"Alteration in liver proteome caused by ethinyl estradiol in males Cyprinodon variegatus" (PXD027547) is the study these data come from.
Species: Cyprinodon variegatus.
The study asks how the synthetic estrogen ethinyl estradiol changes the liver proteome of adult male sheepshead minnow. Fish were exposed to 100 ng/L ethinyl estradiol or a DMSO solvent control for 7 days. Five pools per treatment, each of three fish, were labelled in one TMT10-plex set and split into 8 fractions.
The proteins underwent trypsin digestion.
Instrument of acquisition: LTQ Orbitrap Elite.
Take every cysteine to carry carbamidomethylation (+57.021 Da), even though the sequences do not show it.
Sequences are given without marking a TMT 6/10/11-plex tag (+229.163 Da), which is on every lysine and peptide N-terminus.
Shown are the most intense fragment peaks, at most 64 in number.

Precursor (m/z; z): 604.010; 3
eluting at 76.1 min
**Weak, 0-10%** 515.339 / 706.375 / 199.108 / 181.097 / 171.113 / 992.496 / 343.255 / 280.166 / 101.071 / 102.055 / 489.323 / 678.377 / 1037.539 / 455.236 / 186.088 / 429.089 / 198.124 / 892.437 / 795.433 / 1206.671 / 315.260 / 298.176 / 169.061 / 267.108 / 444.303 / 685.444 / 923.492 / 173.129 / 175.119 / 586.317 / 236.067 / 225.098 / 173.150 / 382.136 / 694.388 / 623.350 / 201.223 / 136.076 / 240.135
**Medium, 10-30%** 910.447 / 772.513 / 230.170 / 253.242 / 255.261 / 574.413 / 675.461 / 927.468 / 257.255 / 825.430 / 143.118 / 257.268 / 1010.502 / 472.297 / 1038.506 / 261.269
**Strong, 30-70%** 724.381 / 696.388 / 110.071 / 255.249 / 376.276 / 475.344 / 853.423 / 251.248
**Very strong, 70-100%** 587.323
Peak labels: 376.276 y1 +K, 475.344 y2 +V, 574.413 y3 +V, 675.461 y4 +T, 772.513 y5 +P, 343.255 b1 +L, 472.297 b2 +E, 587.323 b3 +D, 724.381 b4 +H, 853.423 b5 +E, 910.447 b6 +G, 1038.506 b7 +Q, 1206.671 y9-NH3, 706.375 b4-H2O, 892.437 b6-H2O, 315.260 a1, 444.303 a2, 696.388 a4, 825.430 a5, 171.113 PT-CO internal, 181.097 PT-H2O internal, 186.088 GQ internal, 199.108 PT internal, 267.108 HE internal, 280.166 PTV-H2O internal, 298.176 PTV internal, 382.136 EDH internal, 101.071 imm Q, 102.055 imm E, 110.071 imm H, 230.170 intact tag
Hits:
#1 LEDHEGQPTVVK | 0.99
Modified residues: only the fixed ones
Share of listed intensity explained: 68%
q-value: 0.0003
Neutral mass: 1809.008 Da
Order not fixed by the main ion series: none